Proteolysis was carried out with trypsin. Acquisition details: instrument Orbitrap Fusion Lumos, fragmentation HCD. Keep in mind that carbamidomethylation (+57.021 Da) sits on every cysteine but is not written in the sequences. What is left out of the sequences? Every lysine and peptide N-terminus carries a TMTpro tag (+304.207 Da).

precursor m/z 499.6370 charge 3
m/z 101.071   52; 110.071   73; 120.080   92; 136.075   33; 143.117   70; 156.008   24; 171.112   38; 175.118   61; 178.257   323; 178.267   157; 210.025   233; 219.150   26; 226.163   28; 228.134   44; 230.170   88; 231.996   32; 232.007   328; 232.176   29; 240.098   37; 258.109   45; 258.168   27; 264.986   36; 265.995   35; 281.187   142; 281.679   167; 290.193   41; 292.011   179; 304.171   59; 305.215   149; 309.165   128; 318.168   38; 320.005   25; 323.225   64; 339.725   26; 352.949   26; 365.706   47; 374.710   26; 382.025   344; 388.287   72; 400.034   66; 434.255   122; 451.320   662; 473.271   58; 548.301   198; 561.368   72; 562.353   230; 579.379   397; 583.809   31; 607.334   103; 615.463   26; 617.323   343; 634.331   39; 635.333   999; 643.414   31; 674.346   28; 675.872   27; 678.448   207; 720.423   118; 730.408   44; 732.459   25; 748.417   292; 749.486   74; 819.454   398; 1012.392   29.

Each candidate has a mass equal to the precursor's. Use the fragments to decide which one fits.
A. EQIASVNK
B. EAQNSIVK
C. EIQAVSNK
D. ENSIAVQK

D: ENSIAVQK. Matching the b and y ions to the spectrum gives 3 for A, 3 for B, 3 for C and 12 for D.

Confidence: 0.99
Peak assignments:
- b3, 635.333
- y1, 451.320
- b5, 819.454
- y2, 579.379
- b3-H2O, 617.323
- b4, 748.417
- y2-NH3, 562.353
- y3, 678.448
- b2, 548.301
- y2-NH3 2+, 281.679
- intact tag, 305.215
- b1, 434.255
- a4, 720.423
- a3, 607.334
- y4, 749.486
- y2-H2O, 561.368
- internal AV-CO, 143.117
- imm. Q, 101.071
- internal VQ, 228.134
- b4-H2O, 730.408
- y2 2+, 290.193
- internal AV, 171.112
- y1 2+, 226.163
- y3 2+, 339.725
- y4-NH3, 732.459